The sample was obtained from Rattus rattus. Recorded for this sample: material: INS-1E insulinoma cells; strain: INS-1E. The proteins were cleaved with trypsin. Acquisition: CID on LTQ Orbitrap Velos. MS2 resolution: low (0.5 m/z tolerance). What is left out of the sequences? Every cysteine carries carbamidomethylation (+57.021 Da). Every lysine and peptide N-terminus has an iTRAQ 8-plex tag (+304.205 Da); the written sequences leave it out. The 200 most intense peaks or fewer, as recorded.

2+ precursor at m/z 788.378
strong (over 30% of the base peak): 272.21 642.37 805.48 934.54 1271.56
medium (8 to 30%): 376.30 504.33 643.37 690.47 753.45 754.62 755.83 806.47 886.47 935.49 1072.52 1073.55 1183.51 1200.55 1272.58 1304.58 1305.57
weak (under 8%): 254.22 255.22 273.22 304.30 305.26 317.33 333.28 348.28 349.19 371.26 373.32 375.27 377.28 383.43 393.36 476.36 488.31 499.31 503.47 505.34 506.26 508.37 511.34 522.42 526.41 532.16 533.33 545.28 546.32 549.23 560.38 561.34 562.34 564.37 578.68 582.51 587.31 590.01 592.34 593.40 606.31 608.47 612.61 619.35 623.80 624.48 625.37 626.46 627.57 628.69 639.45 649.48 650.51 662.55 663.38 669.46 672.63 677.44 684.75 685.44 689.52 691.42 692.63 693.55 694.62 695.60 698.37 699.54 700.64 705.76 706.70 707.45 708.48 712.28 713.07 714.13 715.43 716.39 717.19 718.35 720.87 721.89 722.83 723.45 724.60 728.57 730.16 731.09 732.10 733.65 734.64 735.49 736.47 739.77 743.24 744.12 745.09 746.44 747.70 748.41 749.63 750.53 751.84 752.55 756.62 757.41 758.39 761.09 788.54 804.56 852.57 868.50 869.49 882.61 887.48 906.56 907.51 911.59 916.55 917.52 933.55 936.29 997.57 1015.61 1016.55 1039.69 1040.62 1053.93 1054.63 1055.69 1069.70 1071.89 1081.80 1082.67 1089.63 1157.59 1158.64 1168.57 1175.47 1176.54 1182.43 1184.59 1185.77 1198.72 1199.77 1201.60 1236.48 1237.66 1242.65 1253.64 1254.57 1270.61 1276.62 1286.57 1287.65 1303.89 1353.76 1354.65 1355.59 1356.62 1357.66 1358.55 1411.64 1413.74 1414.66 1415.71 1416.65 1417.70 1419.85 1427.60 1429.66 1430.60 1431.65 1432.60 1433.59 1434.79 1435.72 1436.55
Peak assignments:
| m/z | ion |
|---|---|
| 255.22 | y2-NH3 |
| 272.21 | y2 |
| 348.28 | a1 |
| 376.30 | b1 |
| 377.28 | b1 isotope |
| 476.36 | a2 |
| 504.33 | b2 |
| 505.34 | b2 isotope |
| 545.28 | y5 |
| 546.32 | y5 isotope |
| 561.34 | b3 |
| 562.34 | b3 isotope |
| 625.37 | y6-NH3 |
| 626.46 | y6-NH3 isotope |
| 642.37 | y6 |
| 643.37 | y6 isotope |
| 690.47 | b4 |
| 691.42 | b4 isotope |
| 753.45 | y7-H2O |
| 754.62 | y7-H2O isotope |
| 805.48 | b5 |
| 806.47 | b5 isotope |
| 886.47 | y8 |
| 887.48 | y8 isotope |
| 917.52 | b6-NH3 |
| 934.54 | b6 |
| 935.49 | b6 isotope |
| 1015.61 | y9 |
| 1016.55 | y9 isotope |
| 1072.52 | y10 |
| 1073.55 | y10 isotope |
| 1157.59 | b9-H2O |
| 1158.64 | b9-H2O isotope |
| 1183.51 | y11-NH3 |
| 1184.59 | y11-NH3 isotope |
| 1200.55 | y11 |
| 1201.60 | y11 isotope |
| 1286.57 | b10-H2O |
| 1304.58 | b10 |
| 1305.57 | b10 isotope |
Possible peptides:
#1 AQGEDEPGSEPR, confident
PTMs: only the fixed ones | Monoisotopic mass: 1574.7479 Da | Bond coverage: 8 of 11 | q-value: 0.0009 | Precursor neutral mass: 1574.741 Da